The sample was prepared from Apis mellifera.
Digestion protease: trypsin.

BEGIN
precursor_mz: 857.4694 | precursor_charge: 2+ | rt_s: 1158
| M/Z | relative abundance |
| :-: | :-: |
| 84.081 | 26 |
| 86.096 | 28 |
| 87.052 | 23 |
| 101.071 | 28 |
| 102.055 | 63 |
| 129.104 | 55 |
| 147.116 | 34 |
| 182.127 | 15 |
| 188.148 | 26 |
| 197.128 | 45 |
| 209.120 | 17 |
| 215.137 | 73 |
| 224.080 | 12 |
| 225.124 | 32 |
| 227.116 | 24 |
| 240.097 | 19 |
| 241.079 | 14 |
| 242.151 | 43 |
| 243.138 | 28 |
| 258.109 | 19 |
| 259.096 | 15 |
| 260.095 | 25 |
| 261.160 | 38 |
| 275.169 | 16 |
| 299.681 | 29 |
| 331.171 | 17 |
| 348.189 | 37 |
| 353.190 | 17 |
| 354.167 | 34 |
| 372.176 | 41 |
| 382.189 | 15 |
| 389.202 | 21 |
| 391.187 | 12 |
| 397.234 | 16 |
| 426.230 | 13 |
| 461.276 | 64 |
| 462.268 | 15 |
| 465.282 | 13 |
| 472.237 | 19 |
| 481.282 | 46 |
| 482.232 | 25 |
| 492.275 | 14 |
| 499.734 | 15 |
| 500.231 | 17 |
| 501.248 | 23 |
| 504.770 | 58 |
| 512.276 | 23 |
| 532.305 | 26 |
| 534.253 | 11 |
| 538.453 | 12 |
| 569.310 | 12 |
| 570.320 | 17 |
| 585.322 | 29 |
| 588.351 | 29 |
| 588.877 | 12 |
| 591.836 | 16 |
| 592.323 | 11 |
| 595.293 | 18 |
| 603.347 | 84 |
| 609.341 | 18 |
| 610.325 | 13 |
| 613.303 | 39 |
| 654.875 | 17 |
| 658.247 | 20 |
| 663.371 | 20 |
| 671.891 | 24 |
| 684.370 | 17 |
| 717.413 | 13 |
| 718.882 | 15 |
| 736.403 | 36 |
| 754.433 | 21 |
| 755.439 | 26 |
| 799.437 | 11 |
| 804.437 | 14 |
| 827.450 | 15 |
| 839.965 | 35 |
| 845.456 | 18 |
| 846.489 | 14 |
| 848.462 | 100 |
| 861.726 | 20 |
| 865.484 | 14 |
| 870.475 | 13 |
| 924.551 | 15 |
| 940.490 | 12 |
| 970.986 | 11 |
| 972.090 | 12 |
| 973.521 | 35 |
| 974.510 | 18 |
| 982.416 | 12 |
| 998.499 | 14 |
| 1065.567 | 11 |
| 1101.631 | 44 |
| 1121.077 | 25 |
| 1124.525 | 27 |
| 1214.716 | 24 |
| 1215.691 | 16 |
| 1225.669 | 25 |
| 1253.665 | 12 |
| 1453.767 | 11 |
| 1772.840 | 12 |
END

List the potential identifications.
EIEQLKQEIAALSNK
Certainty: secure

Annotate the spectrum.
[(84.081, "imm. K-NH3"), (86.096, "imm. L/I"), (87.052, "imm. N"), (101.071, "imm. Q"), (102.055, "a1"), (129.104, "y1-H2O"), (147.116, "y1"), (215.137, "a2"), (225.124, "b2-H2O"), (240.097, "int. EQ-H2O"), (242.151, "int. QL"), (243.138, "b2"), (258.109, "int. EQ"), (261.160, "y2"), (331.171, "y3-NH3"), (348.189, "y3"), (354.167, "b3-H2O"), (372.176, "b3"), (426.230, "b7-H2O++"), (461.276, "y4"), (472.237, "a4"), (482.232, "b4-H2O"), (500.231, "b4"), (532.305, "y5"), (585.322, "y6-H2O"), (591.836, "b10++"), (595.293, "b5-H2O"), (603.347, "y6"), (613.303, "b5"), (663.371, "y12-NH3++"), (671.891, "y12++"), (718.882, "b13-NH3++"), (736.403, "y13++"), (827.450, "y8-H2O"), (845.456, "y8"), (848.462, "precursor-H2O++"), (973.521, "y9"), (974.510, "y9 iso1"), (998.499, "b8"), (1101.631, "y10"), (1214.716, "y11"), (1225.669, "a11"), (1253.665, "b11"), (1453.767, "b13")]

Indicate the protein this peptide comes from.
Uncharacterized protein LOC726347 (LOC726347, A0A7M7MY95), residues 303 to 317.

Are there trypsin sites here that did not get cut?
1 skipped, after K6.